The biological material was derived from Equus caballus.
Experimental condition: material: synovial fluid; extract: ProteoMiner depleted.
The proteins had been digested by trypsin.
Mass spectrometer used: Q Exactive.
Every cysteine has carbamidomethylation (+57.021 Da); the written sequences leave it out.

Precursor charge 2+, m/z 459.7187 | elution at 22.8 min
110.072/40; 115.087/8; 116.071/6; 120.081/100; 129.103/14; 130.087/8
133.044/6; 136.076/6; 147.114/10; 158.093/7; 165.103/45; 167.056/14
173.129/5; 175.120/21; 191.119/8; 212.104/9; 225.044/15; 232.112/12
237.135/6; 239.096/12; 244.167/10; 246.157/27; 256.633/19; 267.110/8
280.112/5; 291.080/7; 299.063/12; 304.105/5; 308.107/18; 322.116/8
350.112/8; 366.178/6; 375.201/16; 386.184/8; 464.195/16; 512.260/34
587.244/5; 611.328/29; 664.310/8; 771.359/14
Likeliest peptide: FCVHEAR
Confidence in the match: 0.99
Elemental formula: C39H59N13O11S
Monoisotopic mass: 917.4178 Da
Matched intensity: 59%
Bonds covered: 6 of 6
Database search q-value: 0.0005
From protein: Vitamin K-dependent protein C (PROC, A0A3Q2HDL4)
Protein's organism: Equus caballus
Neutral mass: 917.423 Da
Interpreted peaks:
imm. H	110.072
imm. F	120.081
imm. C(cam)	133.044
y1-NH3	158.093
y1	175.120
internal VH	237.135
y2	246.157
y4++	256.633
internal HE	267.110
a2	280.112
b2	308.107
internal VHE	366.178
y3	375.201
y6++	386.184
y4	512.260
y5	611.328
y6	771.359